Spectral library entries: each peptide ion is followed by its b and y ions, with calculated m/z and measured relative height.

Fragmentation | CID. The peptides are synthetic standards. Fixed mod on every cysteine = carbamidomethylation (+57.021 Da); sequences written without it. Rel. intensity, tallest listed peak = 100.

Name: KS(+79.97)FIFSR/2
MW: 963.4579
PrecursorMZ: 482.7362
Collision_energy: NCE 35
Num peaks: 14
175.12 7 y1
261.66 2 y4++
262.15 22 y2
278.63 2 b4++
296.10 16 b2
409.22 54 y3
418.69 2 y6++
443.17 18 b3
522.30 33 y4
556.25 5 b4
669.37 100 y5
703.32 3 b5
790.35 2 b6
836.37 43 y6

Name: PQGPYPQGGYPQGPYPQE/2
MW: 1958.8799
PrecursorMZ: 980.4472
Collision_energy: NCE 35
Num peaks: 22
373.17 18 y3
536.24 5 y4
543.26 13 b5
633.29 5 y5
640.31 7 b6
690.31 30 y6
768.37 17 b7
818.37 3 y7
825.39 17 b8
882.41 10 b9
915.42 100 y8
1045.47 85 b10
1078.48 7 y9
1135.51 7 y10
1142.53 5 b11
1192.53 10 y11
1270.59 30 b12
1320.59 3 y12
1327.61 10 b13
1417.64 13 y13
1587.72 25 b15
1684.78 2 b16

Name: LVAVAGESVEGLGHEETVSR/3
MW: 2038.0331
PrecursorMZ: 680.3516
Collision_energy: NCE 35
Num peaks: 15
213.16 5 b2
284.20 7 b3
383.27 5 b4
454.30 6 b5
457.72 2 y8++
542.77 3 y10++
607.29 2 y11++
640.37 1 b7
656.83 1 y12++
700.34 8 y13++
764.87 8 y14++
878.43 23 y17++
913.95 1 y18++
914.43 100 y8
963.48 4 y19++

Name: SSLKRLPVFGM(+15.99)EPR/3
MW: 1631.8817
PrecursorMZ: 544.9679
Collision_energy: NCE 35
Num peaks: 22
175.07 8 b2
272.17 61 y2
303.14 2 y5++
343.22 2 b6++
376.67 6 y6++
401.21 5 y3
441.28 8 b8++
474.73 5 y8++
514.82 15 b9++
531.28 6 y9++
572.35 3 b5
605.27 18 y5
609.33 13 y10++
616.84 3 b11++
673.37 24 y11++
681.37 100 b12++
685.44 6 b6
729.89 13 b13++
752.34 26 y6
851.41 3 y7
881.56 5 b8
948.46 2 y8

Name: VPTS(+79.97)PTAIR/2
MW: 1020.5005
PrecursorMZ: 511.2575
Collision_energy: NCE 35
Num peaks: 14
175.12 3 y1
197.13 2 b2
288.20 2 y2
298.18 1 b3
359.24 2 y3
413.20 7 y7++
460.29 2 y4
461.72 100 y8++
465.17 5 b4
557.34 16 y5
724.34 2 y6
825.39 7 y7
847.40 2 b8
922.44 1 y8

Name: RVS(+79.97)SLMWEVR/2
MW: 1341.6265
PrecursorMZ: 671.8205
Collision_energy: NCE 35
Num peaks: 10
256.18 1 b2
274.19 9 y2
403.23 1 y3
589.31 3 y4
623.29 100 b5
720.35 2 y5
754.33 2 b6
833.43 1 y6
920.47 5 y7
1069.45 4 b8

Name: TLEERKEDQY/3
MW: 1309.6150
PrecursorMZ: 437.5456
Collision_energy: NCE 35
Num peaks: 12
182.08 6 y1
215.14 17 b2
310.14 2 y2
315.17 3 b5++
344.18 1 b3
379.21 2 b6++
419.71 5 y6++
484.23 6 y7++
501.25 7 b8++
548.75 100 y8++
565.28 11 b9++
605.29 21 y9++

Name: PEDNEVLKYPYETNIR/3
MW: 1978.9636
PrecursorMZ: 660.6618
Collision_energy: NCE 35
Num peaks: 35
201.63 2 y3++
227.10 6 b2
288.20 4 y2
342.13 8 b3
398.20 3 y6++
402.25 5 y3
446.73 44 y7++
456.17 9 b4
463.23 2 b8++
503.29 17 y4
528.26 42 y8++
544.77 25 b9++
585.22 27 b5
592.31 21 y9++
593.29 14 b10++
632.34 50 y5
648.85 31 y10++
674.82 3 b11++
684.28 11 b6
698.39 15 y11++
739.35 5 b12++
762.91 13 y12++
789.87 5 b13++
795.40 23 y6
797.37 16 b7
819.93 12 y13++
846.89 8 b14++
877.44 70 y14++
892.45 100 y7
903.43 8 b15++
925.46 25 b8
941.96 21 y15++
1055.52 22 y8
1088.53 14 b9
1183.61 2 y9